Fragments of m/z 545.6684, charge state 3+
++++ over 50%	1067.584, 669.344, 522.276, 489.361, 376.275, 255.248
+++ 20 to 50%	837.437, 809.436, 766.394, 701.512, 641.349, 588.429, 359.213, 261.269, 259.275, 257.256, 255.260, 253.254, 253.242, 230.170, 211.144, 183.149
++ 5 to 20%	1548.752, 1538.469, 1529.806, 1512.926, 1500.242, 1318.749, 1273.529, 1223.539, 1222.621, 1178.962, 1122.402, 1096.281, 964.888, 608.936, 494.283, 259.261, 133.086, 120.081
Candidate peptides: {"(+229.16)-EYFPAPLVLK(+229.16)": "confident, 99%"}
Explained intensity: 56%
Bonds covered: 9 of 9
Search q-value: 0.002
Organism: Mytilus galloprovincialis
Stretches of unproven order: none
Peak assignments: [(376.275, "y1"), (489.361, "y2"), (588.429, "y3"), (701.512, "y4"), (359.213, "b1"), (522.276, "b2"), (669.344, "b3"), (766.394, "b4"), (837.437, "b5"), (494.283, "a2"), (641.349, "a3"), (809.436, "a5"), (183.149, "PL-CO internal"), (211.144, "PL internal"), (120.081, "immonium F"), (230.170, "tag ion")]

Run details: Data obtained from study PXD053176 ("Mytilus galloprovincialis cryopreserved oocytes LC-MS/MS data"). Sample organism: Mytilus galloprovincialis. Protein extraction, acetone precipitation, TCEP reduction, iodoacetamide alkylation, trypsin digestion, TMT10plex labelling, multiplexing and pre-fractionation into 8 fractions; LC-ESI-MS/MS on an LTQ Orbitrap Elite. The sample: material: oocytes; multiplexed conditions: seawater control, DMSO 1.5 M, ethylene glycol 1.5 M, each cryoprotectant with flash freezing or monitored slow freezing; fraction: 6. Digest: trypsin. Instrument of acquisition: LTQ Orbitrap Elite.